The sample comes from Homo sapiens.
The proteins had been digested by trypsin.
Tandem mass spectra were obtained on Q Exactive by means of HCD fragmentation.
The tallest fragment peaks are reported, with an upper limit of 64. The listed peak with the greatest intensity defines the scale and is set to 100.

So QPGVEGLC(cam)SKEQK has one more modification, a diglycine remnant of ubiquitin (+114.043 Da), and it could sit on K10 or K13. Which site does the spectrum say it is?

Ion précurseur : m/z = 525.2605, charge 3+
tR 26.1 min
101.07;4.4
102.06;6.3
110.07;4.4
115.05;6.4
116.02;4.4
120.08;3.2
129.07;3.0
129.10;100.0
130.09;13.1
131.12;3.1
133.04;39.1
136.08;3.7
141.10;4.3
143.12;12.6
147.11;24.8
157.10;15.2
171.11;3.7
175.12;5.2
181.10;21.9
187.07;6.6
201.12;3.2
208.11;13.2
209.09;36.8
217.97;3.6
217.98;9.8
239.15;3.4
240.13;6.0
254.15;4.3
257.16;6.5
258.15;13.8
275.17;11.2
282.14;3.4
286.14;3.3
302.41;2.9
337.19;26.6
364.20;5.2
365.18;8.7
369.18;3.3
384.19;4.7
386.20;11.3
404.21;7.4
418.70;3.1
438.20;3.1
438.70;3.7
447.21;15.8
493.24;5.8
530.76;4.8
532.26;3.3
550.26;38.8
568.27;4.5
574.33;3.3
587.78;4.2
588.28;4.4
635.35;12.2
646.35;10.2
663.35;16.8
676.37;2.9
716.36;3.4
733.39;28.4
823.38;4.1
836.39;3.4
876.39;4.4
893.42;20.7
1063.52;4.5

Fits K10, not K13: y1+ at 147.11, y2+ at 275.17 and y3+ at 404.21. The site turns out to be K10: QPGVEGLC(cam)SK(gg)EQK.

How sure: secure, 99%
Ions assigned: 129.10 -> y1-H2O+, 133.04 -> imm. C(cam), 550.26 -> b6-H2O+, 209.09 -> b2-NH3+, 733.39 -> y5+, 147.11 -> y1+, 893.42 -> y6+, 663.35 -> b7-H2O+, 447.21 -> y6++, 157.10 -> internal GV, 258.15 -> y2-NH3+, 208.11 -> b2-H2O+, 130.09 -> y1-NH3+, 143.12 -> internal GL-CO, 386.20 -> y3-H2O+, 275.17 -> y2+, 646.35 -> y4+, 365.18 -> b4-NH3+, 404.21 -> y3+, 187.07 -> internal EG, 257.16 -> y2-H2O+, 102.06 -> imm. E, 493.24 -> b5-H2O+, 364.20 -> b4-H2O+, 1063.52 -> y8+, 568.27 -> b6+, 101.07 -> a1+, 588.28 -> y9-H2O++ iso1, 876.39 -> y6-NH3+, 254.15 -> internal PGV, 587.78 -> y9-H2O++, 823.38 -> b8-H2O+, 438.70 -> y6-NH3++, 171.11 -> internal GL, 716.36 -> y5-NH3+, 286.14 -> internal GVE, 438.20 -> y6-H2O++